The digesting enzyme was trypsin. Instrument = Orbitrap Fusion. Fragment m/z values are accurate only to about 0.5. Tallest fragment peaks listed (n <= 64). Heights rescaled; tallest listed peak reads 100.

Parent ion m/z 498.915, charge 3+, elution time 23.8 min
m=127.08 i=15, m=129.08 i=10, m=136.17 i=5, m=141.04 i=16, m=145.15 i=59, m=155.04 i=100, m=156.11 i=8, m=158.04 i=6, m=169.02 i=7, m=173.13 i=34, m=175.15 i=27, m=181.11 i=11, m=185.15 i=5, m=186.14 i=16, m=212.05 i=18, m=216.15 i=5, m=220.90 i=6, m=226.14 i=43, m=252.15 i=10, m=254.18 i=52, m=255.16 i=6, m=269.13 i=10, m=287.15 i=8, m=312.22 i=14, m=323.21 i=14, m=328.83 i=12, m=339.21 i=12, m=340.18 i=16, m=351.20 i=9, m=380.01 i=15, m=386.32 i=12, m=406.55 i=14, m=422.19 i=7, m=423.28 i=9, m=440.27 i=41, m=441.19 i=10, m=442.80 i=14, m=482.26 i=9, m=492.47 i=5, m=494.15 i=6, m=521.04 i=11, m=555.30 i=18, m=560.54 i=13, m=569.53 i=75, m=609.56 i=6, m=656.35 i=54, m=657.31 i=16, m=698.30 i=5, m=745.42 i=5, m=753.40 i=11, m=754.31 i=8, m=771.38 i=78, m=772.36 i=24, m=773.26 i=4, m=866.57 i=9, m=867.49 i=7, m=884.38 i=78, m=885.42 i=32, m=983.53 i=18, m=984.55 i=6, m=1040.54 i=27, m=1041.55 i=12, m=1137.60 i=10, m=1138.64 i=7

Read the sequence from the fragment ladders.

Precursor m/z = 498.915, charge = 3+, neutral mass = 1493.723 Da.

y series, C-terminal end first, starting from the mass of water plus a proton (19.018):
y1 175.15: +156.13 = R
y2 312.22: +137.07 = H
y3 440.27: +128.05 = K/Q
y4 555.30: +115.03 = D
y5 656.35: +101.05 = T
y6 771.38: +115.03 = D
y7 884.38: +113.00 = L/I
y8 983.53: +99.15 = V
y9 1040.54: +57.01 = G
y10 1137.60: +97.06 = P
Remaining mass between the last y ion and MH+: 357.13 = an unread stretch

From these steps alone: <357.13>PGVLDTD(K/Q)HR. L = Leu or Ile.

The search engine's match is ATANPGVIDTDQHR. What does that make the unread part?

The gap of 357.13 is ATAN, calculated 357.165.
The whole peptide comes to 1493.722 Da, against 1493.723 measured.

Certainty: almost certain, 99%
Peak identities: y1 at 175.15, y2 at 312.22, y3 at 440.27, y3^2 at 220.90, y4 at 555.30, y5 at 656.35, y6 at 771.38, y6^2 at 386.32, y7 at 884.38, y7^2 at 442.80, y8 at 983.53, y8^2 at 492.47, y9 at 1040.54, y9^2 at 521.04, y10 at 1137.60, y10^2 at 569.53, y10^3 at 380.01, b2 at 173.13, y1-NH3 at 158.04, y3-H2O at 422.19, y3-NH3 at 423.28, y6-H2O at 753.40, y10-H2O^2 at 560.54, b2-H2O at 155.04, b3-H2O at 226.14, b4-H2O at 340.18, a2 at 145.15, a3 at 216.15, y5^2 or y8^3 at 328.83, y3+i at 441.19, y5+i at 657.31, y6+i at 772.36, y7+i at 885.42, y8+i at 984.55, y9+i at 1041.55, y10+i at 1138.64